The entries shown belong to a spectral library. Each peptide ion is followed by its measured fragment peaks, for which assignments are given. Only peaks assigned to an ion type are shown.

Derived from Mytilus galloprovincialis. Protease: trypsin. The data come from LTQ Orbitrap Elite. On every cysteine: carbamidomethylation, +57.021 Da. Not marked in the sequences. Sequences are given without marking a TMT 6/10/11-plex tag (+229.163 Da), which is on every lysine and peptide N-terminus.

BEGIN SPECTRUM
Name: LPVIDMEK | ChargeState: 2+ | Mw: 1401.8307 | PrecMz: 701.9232
M/Z | Rel. Int. | ion
--- | --- | ---
230.17 | 100 | cleaved tag
310.21 | 2 | internal PVI
315.26 | 32 | a1
343.25 | 23 | b1
376.28 | 13 | y1
425.24 | 7 | internal PVID
440.31 | 3 | b2
505.32 | 5 | y2
511.38 | 3 | a3
539.38 | 4 | b3
636.36 | 15 | y3
751.39 | 12 | y4
767.49 | 5 | b5
864.47 | 10 | y5
898.53 | 1 | b6
963.54 | 3 | y6
1060.59 | 19 | y7
END SPECTRUM
Confidence: very high

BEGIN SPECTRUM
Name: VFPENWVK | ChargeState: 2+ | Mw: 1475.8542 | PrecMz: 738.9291
M/Z | Rel. Int. | ion
--- | --- | ---
120.08 | 7 | imm. F
230.17 | 100 | cleaved tag
301.24 | 37 | a1
329.24 | 44 | b1
341.14 | 11 | internal PEN
376.27 | 24 | y1
448.31 | 8 | a2
475.34 | 11 | y2
476.30 | 23 | b2
488.21 | 2 | internal FPEN
527.22 | 3 | internal PENW
661.42 | 8 | y3
674.40 | 2 | a4
702.40 | 5 | b4
775.46 | 10 | y4
788.44 | 2 | a5
816.44 | 8 | b5
1001.55 | 10 | y6
END SPECTRUM
Confidence: very high